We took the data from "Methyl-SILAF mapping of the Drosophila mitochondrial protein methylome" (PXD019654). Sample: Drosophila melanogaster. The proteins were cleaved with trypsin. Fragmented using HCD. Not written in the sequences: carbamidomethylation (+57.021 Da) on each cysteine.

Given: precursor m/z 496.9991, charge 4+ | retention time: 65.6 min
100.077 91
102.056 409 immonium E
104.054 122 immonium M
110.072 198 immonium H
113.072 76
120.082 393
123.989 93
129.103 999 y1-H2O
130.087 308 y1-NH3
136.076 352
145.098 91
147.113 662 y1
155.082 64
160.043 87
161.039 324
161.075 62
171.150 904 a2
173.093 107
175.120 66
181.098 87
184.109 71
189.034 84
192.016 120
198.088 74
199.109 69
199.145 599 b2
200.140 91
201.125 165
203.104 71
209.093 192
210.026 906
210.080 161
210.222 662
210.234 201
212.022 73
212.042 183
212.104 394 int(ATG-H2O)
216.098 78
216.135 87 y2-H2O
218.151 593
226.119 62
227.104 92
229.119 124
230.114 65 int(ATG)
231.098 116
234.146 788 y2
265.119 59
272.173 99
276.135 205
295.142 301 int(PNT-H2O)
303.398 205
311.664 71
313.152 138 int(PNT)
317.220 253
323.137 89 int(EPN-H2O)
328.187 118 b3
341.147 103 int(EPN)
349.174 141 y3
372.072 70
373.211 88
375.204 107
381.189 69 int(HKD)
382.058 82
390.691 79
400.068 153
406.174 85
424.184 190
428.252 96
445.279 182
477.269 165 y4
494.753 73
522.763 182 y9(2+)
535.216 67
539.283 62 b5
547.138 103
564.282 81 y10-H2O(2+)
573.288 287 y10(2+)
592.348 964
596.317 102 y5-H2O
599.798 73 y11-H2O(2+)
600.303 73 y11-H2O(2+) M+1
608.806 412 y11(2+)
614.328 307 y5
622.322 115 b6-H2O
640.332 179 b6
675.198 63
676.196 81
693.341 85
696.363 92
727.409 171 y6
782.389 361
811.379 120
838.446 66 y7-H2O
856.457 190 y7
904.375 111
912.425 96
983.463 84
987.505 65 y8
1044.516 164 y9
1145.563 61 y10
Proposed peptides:
- VVEPNTEATGMELHKDSK	99%
Modified residues: none | Calculated monoisotopic mass: 1983.9572 Da | Precursor error: +5.1 ppm | Matched intensity: 47% | Bonds covered: 15 of 17 | Neutral mass: 1983.967 Da | Residues the ladder does not order: P4-N5